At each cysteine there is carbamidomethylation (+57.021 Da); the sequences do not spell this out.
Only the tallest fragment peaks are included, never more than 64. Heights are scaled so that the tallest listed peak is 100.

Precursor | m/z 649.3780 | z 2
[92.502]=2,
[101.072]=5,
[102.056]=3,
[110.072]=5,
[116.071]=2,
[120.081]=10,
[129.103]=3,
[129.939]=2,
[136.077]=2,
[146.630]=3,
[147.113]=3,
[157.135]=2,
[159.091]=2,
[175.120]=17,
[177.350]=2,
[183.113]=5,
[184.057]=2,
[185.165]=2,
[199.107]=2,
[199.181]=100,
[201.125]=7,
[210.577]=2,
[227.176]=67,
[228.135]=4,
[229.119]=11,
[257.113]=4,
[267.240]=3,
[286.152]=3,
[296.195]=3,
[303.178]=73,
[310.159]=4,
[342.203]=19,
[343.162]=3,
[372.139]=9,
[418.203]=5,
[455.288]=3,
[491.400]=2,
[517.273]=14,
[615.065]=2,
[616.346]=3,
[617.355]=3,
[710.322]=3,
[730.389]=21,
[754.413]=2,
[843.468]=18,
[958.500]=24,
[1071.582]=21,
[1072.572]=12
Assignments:
- y1, 175.12
- y2, 303.18
- y3, 418.20
- y4, 517.27
- y5, 616.35
- y6, 730.39
- y7, 843.47
- y8, 958.50
- y9, 1071.58
- b2, 227.18
- b4, 455.29
- y2-NH3, 286.15
- a2, 199.18
- int(LD-CO), 201.13
- int(LN), 228.14
- int(LD), 229.12
- int(LLD), 342.20
- int(DLN), 343.16
- immonium Q, 101.07
Possible peptides:
1) LLLDLNVVDQR (99%)
Formula: C57H100N16O18 | Calculated mass: 1296.7402 Da | Share of listed intensity explained: 80% | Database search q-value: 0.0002 | Protein: Elongation factor 1 alpha-like protein (SMACR_06156, A0A8S8ZEB7) | Residues: 180-190 | Observed mass: 1296.741 Da | Order taken from the database: none

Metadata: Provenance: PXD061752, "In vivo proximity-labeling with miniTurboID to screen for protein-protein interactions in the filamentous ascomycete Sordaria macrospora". This one is from Sordaria macrospora. Digestion was done with trypsin. The measurements were made on Q Exactive HF. Fragment m/z values are singly charged equivalents where a charge could be assigned, and as recorded otherwise.